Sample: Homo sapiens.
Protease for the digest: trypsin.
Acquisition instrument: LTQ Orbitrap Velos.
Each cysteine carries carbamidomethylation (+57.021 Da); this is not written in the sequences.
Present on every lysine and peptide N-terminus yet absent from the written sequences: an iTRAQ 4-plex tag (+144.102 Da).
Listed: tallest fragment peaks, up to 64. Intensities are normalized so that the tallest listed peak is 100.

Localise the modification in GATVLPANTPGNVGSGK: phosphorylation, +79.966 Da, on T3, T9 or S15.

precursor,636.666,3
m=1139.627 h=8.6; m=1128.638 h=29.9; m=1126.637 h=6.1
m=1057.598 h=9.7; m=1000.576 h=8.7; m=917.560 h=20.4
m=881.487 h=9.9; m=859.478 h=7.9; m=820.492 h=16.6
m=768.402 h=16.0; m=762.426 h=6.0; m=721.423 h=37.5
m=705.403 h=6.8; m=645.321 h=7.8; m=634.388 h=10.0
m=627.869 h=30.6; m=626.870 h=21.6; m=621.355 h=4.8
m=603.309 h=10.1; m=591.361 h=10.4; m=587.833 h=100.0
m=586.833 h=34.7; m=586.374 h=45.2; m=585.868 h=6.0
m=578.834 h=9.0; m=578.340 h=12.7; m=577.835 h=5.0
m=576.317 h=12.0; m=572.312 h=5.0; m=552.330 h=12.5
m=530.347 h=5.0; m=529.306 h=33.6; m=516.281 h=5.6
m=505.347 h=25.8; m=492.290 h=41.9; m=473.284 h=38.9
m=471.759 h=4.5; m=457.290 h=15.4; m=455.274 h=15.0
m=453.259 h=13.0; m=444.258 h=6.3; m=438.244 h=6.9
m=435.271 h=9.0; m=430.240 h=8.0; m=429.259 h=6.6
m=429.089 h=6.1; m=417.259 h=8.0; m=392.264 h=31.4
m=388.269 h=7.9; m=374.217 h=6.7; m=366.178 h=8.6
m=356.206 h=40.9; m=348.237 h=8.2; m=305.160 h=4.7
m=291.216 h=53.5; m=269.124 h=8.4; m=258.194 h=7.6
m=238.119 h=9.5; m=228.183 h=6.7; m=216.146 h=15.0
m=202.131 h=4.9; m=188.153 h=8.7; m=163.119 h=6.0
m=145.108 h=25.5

Answer: T9 (GATVLPANT(ph)PGNVGSGK). b(3) at 374.217, b(4) at 473.284 and b(5) at 586.374: consistent with T9, not with T3. A modification at T9 accounts for y(3) at 435.271, y(4) at 492.290 and y(5) at 591.361, whereas one at S15 does not.

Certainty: 99%
Assignments: y(1) = 291.216, b(5) = 586.374, y(4) = 492.290, b(3)-H2O = 356.206, b(4) = 473.284, b(4)-H2O = 455.274, y(5) = 591.361, y(3) = 435.271, PGN internal = 269.124, y(2) = 348.237, y(3)-H2O = 417.259, y(8) 2+ = 430.240, y(8) = 859.478, y(6) = 705.403, b(3) = 374.217, y(7) = 762.426, b(1) = 202.131, y(9)-H3PO4 2+ = 471.759